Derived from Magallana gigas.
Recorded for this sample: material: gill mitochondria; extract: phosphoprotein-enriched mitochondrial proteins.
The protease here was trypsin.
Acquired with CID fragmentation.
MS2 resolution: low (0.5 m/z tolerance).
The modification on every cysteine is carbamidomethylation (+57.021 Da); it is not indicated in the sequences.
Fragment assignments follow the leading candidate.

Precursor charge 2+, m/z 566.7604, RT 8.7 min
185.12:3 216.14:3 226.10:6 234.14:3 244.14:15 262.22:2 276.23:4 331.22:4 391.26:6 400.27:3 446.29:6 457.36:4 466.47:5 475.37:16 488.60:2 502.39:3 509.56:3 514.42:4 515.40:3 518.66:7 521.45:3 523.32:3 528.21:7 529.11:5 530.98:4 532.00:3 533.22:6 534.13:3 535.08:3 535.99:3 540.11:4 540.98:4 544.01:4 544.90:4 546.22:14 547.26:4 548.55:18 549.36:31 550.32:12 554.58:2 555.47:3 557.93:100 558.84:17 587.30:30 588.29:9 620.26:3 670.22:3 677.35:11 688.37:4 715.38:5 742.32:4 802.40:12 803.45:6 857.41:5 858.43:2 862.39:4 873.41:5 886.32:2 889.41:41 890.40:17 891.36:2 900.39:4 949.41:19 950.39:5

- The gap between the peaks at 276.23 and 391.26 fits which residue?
  Gap of 115.03 observed, consistent with residue mass 115.03 for aspartate (D).

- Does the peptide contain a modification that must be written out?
  No.

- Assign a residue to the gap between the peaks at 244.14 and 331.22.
  Observed difference: 87.08. Matching residue: serine (S). Residue mass: 87.03.

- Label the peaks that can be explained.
  276.23 y2+, 391.26 y3+, 587.30 y5+, 715.38 y6+, 802.40 y7+, 889.41 y8+, 244.14 b2+, 331.22 b3+, 546.22 b5+, 742.32 b7+, 857.41 b8+, 226.10 b2-H2O+, 528.21 b5-H2O+, 216.14 a2+, 557.93 precursor-H2O++, 547.26 b5+ 13C, 588.29 y5+ 13C, 803.45 y7+ 13C, 858.43 b8+ 13C, 890.40 y8+ 13C

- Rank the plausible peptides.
  1) NESSQPVDEK (secure)

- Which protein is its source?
  Armadillo repeat-containing domain-containing protein (A0A8W8LKC9), residues 64 to 73 (other genes whose proteins hold it: 1).

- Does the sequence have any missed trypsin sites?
  No missed cleavages.